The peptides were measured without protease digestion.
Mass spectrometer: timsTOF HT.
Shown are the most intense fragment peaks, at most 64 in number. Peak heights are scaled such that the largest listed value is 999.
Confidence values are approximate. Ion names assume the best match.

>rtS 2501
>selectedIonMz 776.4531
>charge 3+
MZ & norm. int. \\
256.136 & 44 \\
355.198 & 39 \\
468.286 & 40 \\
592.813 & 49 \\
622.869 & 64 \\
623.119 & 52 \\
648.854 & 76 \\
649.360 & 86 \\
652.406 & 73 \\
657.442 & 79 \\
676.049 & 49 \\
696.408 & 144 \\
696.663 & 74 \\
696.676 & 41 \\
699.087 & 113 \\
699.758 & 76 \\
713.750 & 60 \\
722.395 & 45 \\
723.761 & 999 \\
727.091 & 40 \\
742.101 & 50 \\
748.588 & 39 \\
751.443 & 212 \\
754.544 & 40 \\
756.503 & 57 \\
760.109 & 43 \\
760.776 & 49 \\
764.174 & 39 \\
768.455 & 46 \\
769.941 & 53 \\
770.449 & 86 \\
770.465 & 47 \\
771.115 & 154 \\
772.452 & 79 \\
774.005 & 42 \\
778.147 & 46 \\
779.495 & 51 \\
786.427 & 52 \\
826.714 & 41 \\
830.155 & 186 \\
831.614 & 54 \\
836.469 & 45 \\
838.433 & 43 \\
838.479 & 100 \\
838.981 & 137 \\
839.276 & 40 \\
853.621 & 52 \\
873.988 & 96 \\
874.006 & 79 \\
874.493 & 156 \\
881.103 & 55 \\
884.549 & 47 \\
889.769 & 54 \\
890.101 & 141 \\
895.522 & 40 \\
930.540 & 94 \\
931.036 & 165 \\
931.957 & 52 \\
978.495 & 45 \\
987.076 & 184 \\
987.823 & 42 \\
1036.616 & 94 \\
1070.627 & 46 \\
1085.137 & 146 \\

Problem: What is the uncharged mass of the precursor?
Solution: By the relation M = (m/z − 1.00728) × 3, M is 2326.337 Da.

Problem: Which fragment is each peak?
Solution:
- y19³⁺, 723.76
- y17²⁺, 987.08
- y16²⁺+i, 931.04
- y15²⁺+i, 874.49
- y19²⁺, 1085.14
- y14²⁺+i, 838.98
- y14²⁺, 838.48
- y15²⁺, 873.99
- y18²⁺, 1036.62
- y16²⁺, 930.54
- p-H2O³⁺, 770.45
- b12²⁺+i, 649.36
- y6, 657.44
- b12²⁺, 648.85
- b7, 652.41
- y7, 756.50
- y13²⁺, 769.94
- b14²⁺, 786.43
- b13²⁺, 722.40
- b5, 468.29
- b4, 355.20

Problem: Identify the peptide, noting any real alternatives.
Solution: ASPVLLAHHEQLFQVARKLLG [firm, 99%]